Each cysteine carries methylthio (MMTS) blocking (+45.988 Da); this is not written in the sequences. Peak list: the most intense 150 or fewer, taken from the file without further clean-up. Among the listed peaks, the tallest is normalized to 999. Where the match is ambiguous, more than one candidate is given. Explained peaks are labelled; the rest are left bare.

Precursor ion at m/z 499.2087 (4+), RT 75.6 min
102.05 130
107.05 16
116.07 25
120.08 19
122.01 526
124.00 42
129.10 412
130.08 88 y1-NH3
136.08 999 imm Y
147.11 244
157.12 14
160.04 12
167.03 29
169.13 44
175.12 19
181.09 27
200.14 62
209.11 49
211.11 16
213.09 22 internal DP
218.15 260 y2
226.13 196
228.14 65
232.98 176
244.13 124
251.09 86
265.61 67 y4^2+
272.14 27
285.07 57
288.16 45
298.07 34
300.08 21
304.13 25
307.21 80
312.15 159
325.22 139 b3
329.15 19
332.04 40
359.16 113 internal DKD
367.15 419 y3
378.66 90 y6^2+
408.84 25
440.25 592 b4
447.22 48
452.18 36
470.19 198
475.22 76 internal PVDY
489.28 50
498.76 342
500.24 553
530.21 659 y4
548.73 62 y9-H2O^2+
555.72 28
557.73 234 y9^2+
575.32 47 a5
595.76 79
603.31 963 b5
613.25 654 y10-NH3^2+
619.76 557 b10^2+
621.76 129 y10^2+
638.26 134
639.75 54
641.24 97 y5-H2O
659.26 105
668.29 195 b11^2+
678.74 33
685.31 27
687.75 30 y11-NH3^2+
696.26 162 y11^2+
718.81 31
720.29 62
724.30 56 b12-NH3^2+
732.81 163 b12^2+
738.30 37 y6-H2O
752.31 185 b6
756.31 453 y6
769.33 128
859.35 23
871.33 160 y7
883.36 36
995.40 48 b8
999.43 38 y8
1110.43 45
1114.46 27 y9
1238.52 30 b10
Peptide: KPVDYCQDKDPEYCAK
ID confidence: almost certain, 99%
Modified residues: only the fixed ones; Precursor mass error: -1.6 ppm; Matched intensity: 62%; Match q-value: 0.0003; Protein's organism: Heligmosomoides polygyrus; Measured neutral mass: 1992.806 Da; Order not shown by the fragments: K1-V3, A15-K16

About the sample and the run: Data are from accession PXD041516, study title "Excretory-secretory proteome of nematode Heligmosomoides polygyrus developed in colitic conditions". Sample species: Heligmosomoides polygyrus bakeri. Sample conditions: material: excretory-secretory products; time: L4 stage (6 days post infection). Cleaved with trypsin. Acquisition was done on LTQ Orbitrap Elite.